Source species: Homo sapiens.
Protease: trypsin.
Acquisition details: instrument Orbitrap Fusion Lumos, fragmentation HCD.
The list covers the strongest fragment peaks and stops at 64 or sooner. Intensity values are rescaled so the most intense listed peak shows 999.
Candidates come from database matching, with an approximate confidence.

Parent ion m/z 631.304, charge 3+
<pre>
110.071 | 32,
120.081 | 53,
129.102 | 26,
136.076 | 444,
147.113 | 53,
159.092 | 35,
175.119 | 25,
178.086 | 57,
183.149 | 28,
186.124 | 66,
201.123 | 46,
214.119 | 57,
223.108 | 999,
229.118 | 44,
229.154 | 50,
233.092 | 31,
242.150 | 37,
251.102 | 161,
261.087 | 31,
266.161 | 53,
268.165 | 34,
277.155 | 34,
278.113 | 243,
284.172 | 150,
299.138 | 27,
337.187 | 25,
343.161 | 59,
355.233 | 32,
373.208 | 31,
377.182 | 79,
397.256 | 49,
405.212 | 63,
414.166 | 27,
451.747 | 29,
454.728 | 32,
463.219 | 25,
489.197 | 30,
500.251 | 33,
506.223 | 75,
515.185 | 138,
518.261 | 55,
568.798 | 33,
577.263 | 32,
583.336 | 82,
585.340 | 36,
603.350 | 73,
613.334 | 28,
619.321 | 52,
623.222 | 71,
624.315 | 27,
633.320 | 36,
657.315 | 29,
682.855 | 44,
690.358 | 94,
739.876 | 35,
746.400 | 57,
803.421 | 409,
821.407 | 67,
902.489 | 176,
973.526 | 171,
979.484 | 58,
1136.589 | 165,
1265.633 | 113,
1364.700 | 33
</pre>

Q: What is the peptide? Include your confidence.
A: SYYNVEYAVGYWIHK, high

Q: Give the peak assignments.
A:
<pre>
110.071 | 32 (imm(H)),
120.081 | 53 (?),
129.102 | 26 (y1-H2O),
136.076 | 444 (imm(Y)),
147.113 | 53 (y1),
159.092 | 35 (imm(W)),
175.119 | 25 (?),
178.086 | 57 (?),
183.149 | 28 (?),
186.124 | 66 (int. NV-CO),
201.123 | 46 (int. VE-CO),
214.119 | 57 (int. NV),
223.108 | 999 (a2),
229.118 | 44 (int. VE),
229.154 | 50 (?),
233.092 | 31 (b2-H2O),
242.150 | 37 (?),
251.102 | 161 (b2),
261.087 | 31 (?),
266.161 | 53 (y2-H2O),
268.165 | 34 (?),
277.155 | 34 (?),
278.113 | 243 (int. YN),
284.172 | 150 (y2),
299.138 | 27 (?),
337.187 | 25 (?),
343.161 | 59 (int. NVE),
355.233 | 32 (?),
373.208 | 31 (?),
377.182 | 79 (int. YNV),
397.256 | 49 (y3),
405.212 | 63 (?),
414.166 | 27 (b3),
451.747 | 29 (y7++),
454.728 | 32 (?),
463.219 | 25 (int. VEYA),
489.197 | 30 (?),
500.251 | 33 (?),
506.223 | 75 (int. YNVE),
515.185 | 138 (?),
518.261 | 55 (?),
568.798 | 33 (y9++),
577.263 | 32 (?),
583.336 | 82 (y4),
585.340 | 36 (?),
603.350 | 73 (?),
613.334 | 28 (?),
619.321 | 52 (?),
623.222 | 71 (?),
624.315 | 27 (y10-H2O++),
633.320 | 36 (y10++),
657.315 | 29 (?),
682.855 | 44 (y11++),
690.358 | 94 (?),
739.876 | 35 (y12++),
746.400 | 57 (y5),
803.421 | 409 (y6),
821.407 | 67 (y13++),
902.489 | 176 (y7),
973.526 | 171 (y8),
979.484 | 58 (?),
1136.589 | 165 (y9),
1265.633 | 113 (y10),
1364.700 | 33 (y11)
</pre>

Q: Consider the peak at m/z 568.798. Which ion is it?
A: Ion: y9++. m/z: 568.798. Corresponds to the last 9 residues (YAVGYWIHK), charge 2+.